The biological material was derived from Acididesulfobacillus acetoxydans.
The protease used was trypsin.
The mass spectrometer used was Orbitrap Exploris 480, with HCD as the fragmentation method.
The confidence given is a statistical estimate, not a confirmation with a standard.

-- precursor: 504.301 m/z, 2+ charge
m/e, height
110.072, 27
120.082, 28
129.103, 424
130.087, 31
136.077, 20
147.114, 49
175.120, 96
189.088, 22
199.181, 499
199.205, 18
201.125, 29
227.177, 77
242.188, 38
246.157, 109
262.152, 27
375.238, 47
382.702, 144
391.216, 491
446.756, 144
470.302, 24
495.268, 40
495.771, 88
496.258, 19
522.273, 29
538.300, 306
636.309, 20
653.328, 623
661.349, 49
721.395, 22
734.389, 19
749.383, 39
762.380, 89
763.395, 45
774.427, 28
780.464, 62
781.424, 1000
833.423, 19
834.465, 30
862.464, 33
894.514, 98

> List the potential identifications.
#1 LIKDYLSR - 99%

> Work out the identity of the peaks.
175.12 y1; 262.15 y2; 375.24 y3; 538.30 y4; 653.33 y5; 781.42 y6; 391.22 y6^2; 894.51 y7; 227.18 b2; 470.30 b4; 382.70 y6-NH3^2; 199.18 a2; 201.13 internal LS; 242.19 internal IK; 136.08 immonium Y

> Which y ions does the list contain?
y1, y2, y3, y4, y5, y6 and y7.